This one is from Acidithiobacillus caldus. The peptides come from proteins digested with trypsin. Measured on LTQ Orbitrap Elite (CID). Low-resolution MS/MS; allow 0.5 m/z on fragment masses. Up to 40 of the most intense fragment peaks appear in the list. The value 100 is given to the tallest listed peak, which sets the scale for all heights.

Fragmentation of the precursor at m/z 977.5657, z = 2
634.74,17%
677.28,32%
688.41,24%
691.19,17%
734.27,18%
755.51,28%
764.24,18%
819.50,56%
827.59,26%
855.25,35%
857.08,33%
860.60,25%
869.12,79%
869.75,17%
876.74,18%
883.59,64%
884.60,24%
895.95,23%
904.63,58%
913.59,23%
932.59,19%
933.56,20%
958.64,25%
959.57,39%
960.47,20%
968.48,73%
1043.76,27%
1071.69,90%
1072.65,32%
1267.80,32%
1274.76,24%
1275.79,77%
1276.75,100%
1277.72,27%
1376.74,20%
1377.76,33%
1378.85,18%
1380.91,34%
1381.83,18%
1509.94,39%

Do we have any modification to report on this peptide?
No.

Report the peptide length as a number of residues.
Length: 17 residues.

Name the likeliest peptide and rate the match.
1) KISNIRDMLPVLEQVAK, 99%

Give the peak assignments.
634.74 b11^2
691.19 b12^2 or y12-H2O^2
755.51 b13^2
819.50 b14^2
827.59 b7
857.08 y15^2
869.12 b15^2
883.59 y8
884.60 y8 isotope
904.63 b16^2 or y16-H2O^2
913.59 y16^2
958.64 b8
968.48 precursor-H2O^2
1071.69 b9
1072.65 b9 isotope
1267.80 b11
1380.91 b12
1509.94 b13

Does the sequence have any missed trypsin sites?
The sequence shows 2: after K1 and R6.